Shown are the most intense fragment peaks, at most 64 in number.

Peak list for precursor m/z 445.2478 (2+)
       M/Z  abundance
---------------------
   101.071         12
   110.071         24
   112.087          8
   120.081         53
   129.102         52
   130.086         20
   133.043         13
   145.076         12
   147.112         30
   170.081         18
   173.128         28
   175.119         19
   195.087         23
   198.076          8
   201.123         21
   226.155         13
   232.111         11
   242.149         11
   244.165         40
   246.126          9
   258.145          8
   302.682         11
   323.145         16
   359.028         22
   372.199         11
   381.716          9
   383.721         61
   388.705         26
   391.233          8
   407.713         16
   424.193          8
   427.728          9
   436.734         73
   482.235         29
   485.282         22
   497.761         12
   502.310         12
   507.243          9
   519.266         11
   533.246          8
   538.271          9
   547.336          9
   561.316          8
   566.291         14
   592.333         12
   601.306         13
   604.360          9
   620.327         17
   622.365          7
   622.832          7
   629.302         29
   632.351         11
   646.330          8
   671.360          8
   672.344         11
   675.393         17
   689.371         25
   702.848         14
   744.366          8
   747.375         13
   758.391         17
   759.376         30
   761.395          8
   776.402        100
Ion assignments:
m/z 175.12: y_1 +R
m/z 561.32: y_4 +PVW(+3.99)
m/z 632.35: y_5 +A
m/z 689.37: y_6 +G
m/z 201.12: b_2 +SL
m/z 258.15: b_3 +G
m/z 672.34: y_6-NH3
m/z 173.13: a_2
m/z 436.73: precursor-NH3²⁺
m/z 112.09: immonium R-NH3
Proposed sequence: SLGAPVW(+3.99)R, probability 55% or another sequence or form, probability 45%

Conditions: Derived from Homo sapiens. Conditions of this sample: material: right atrium biopsy; clinical group: mitral valve regurgitation; fraction: 2. The peptides result from digestion with trypsin. Instrument: Q Exactive, HCD.